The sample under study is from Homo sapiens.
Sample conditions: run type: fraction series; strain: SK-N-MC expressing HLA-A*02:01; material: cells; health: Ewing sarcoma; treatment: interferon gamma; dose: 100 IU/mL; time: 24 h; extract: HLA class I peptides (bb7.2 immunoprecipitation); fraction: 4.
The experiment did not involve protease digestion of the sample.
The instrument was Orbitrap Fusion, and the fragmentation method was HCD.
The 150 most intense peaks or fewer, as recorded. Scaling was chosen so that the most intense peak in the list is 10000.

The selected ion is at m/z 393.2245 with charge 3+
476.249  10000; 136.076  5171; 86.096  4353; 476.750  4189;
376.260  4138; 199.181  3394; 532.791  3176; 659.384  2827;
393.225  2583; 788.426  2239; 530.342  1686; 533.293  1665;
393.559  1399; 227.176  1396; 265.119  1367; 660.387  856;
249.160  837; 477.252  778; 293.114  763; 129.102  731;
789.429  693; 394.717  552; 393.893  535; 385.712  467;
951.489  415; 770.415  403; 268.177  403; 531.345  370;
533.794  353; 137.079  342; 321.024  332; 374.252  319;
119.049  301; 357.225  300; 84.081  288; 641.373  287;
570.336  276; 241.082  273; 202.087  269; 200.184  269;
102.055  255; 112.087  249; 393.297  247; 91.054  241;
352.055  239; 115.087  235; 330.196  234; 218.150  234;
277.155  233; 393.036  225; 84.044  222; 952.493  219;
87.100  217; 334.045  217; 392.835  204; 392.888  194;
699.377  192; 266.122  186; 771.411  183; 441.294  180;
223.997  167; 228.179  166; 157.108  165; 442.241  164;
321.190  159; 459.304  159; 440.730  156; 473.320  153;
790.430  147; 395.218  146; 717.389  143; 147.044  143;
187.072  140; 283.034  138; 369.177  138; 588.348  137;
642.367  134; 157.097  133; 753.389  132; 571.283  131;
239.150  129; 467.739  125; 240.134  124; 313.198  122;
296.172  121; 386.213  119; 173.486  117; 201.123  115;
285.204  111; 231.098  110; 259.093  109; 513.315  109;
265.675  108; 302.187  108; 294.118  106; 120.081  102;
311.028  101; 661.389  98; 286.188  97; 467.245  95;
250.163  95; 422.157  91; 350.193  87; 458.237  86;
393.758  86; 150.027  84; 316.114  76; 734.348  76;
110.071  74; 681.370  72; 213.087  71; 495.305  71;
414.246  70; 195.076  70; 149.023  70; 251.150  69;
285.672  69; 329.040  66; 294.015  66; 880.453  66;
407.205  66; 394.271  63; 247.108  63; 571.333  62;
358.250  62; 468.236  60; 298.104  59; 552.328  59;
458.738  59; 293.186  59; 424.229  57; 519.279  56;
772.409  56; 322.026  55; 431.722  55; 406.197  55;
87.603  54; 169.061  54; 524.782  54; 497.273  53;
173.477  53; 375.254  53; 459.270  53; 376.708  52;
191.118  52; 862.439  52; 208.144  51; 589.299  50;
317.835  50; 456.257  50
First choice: LLYEEGVRKA - 99%
Mods: none
Chemical formula: C53H88N14O16
Mass error: +1.2 ppm
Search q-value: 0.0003
From protein: Vacuolar protein sorting-associated protein 51 homolog (VPS51, Q9UID3)
Organism: Homo sapiens
Order not shown by the fragments: K9-A10
Annotated peaks: 84.044: imm(E-H2O), 84.081: imm(K-NH3), 86.096: imm(L/I), 87.100: imm(L/I) M+1, 102.055: imm(E), 112.087: imm(R-NH3), 129.102: internal-GV-CO, 136.076: imm(Y), 137.079: imm(Y) M+1, 157.097: internal-GV, 169.061: internal-EG-H2O, 187.072: internal-EG, 199.181: a_2+, 200.184: a_2+ M+1, 201.123: y_2-NH3+, 218.150: y_2+, 227.176: b_2+, 228.179: b_2+ M+1, 231.098: internal-EE-CO, 241.082: internal-EE-H2O, 249.160: internal-LY-CO, 250.163: internal-LY-CO M+1, 259.093: internal-EE, 265.119: internal-YE-CO, 265.675: y_5++, 266.122: internal-YE-CO M+1, 277.155: internal-LY, 285.204: internal-RK, 293.114: internal-YE, 294.118: internal-YE M+1, 298.104: internal-EEG-H2O, 313.198: internal-GVR, 316.114: internal-EEG, 317.835: y_8+++, 321.190: y_6-H2O++, 330.196: y_6++, 357.225: y_3-NH3+, 374.252: y_3+, 375.254: y_3+ M+1, 385.712: y_7-H2O++, 386.213: y_7-H2O++ M+1, 393.225: prec+++, 393.559: prec+++ M+1, 393.893: prec+++ M+2, 406.197: internal-LYE, 422.157: internal-YEE, 441.294: internal-GVRK, 442.241: internal-EGVR, 467.245: y_8-H2O++, 467.739: y_8-NH3++, 468.236: y_8-NH3++ M+1, 473.320: y_4+, 476.249: y_8++, 476.750: y_8++ M+1, 477.252: y_8++ M+2, 513.315: y_5-NH3+, 519.279: b_4+, 530.342: y_5+, 531.345: y_5+ M+1, 532.791: y_9++, 533.293: y_9++ M+1, 533.794: y_9++ M+2, 641.373: y_6-H2O+, 659.384: y_6+, 660.387: y_6+ M+1, 661.389: y_6+ M+2, 770.415: y_7-H2O+, 788.426: y_7+, 789.429: y_7+ M+1, 790.430: y_7+ M+2, 951.489: y_8+, 952.493: y_8+ M+1